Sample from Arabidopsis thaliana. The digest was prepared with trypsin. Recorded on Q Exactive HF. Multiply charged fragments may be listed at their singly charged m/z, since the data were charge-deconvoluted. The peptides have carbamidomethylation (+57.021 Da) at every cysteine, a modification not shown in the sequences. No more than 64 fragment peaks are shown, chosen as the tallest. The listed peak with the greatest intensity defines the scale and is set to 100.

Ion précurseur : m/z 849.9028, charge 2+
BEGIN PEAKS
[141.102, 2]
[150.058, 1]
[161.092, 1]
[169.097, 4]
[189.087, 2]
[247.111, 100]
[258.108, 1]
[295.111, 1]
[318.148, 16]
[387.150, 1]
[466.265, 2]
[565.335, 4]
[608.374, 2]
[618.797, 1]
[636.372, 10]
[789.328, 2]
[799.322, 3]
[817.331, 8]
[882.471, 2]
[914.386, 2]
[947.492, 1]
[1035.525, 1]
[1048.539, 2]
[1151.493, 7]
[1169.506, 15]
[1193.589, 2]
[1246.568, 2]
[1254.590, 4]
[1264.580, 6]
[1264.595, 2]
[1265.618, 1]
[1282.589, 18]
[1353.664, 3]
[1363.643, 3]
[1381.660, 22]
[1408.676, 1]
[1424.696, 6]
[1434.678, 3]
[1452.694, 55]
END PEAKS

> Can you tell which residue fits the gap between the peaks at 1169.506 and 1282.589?
The spacing comes out at 113.083. That corresponds to leucine or isoleucine (L/I), residue mass 113.084.

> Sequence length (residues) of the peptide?
Its length is 17 residues.

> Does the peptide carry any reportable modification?
Modifications to report: none.

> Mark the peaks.
- 247.111: y2
- 1452.694: b15
- 1381.660: b14
- 1282.589: b13
- 318.148: y3
- 1169.506: b12
- 817.331: b8
- 1151.493: b12-H2O
- 1424.696: a15
- 1264.580: b13-H2O
- 169.097: internal AP
- 1254.590: a13
- 565.335: internal PPGTIV
- 1434.678: b15-H2O
- 1353.664: a14
- 799.322: b8-H2O
- 1363.643: b14-H2O
- 189.087: b2
- 882.471: y9
- 141.102: internal AP-CO
- 914.386: b9
- 1193.589: y12
- 466.265: internal PPGTI
- 150.058: y1
- 161.092: a2
- 258.108: b3-H2O
- 387.150: b4-H2O

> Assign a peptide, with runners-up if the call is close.
TSSETSSHPPGTIVAPM - 99%